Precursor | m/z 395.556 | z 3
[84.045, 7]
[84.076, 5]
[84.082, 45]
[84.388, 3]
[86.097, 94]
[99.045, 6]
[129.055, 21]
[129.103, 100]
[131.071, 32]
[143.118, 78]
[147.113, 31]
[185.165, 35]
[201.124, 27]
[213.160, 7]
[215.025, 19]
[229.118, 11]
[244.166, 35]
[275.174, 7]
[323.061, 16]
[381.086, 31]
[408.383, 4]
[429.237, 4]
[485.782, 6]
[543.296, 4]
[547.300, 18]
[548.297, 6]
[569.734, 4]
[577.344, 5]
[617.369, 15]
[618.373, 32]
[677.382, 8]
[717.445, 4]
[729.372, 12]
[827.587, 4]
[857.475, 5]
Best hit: VDIKNEELPK (confident, 99%)
Monoisotopic mass: 1183.6449 Da | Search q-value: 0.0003 | Protein match: ATP-dependent protease ATPase subunit ClpY (PF3D7_0907400, Q8I377) | Residues: 414-423 | Order taken from the database: N5-L8
Fragment matches: 147.113 is y1, 244.166 is y2, 729.372 is y6, 857.475 is y7, 429.237 is y7++, 485.782 is y8++, 543.296 is y9++, 129.103 is y1-H2O, 84.045 is E-H2O immonium, 84.082 is K-NH3 immonium, 86.097 is L/I immonium

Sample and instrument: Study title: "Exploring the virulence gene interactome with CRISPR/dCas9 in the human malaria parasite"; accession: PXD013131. Species sampled: Plasmodium falciparum 3D7. The study identifies proteins associated with var virulence gene regulatory elements in Plasmodium falciparum by targeting a tagged, catalytically inactive Cas9 to var promoters or introns, cross-linking, and immunoprecipitating chromatin for label-free proteomics. A non-targeted dCas9 strain served as background control, with replicate immunoprecipitations per strain. Sample details: strain: 3D7. The proteins were cleaved with trypsin. Recorded with HCD fragmentation (instrument: Q Exactive HF-X).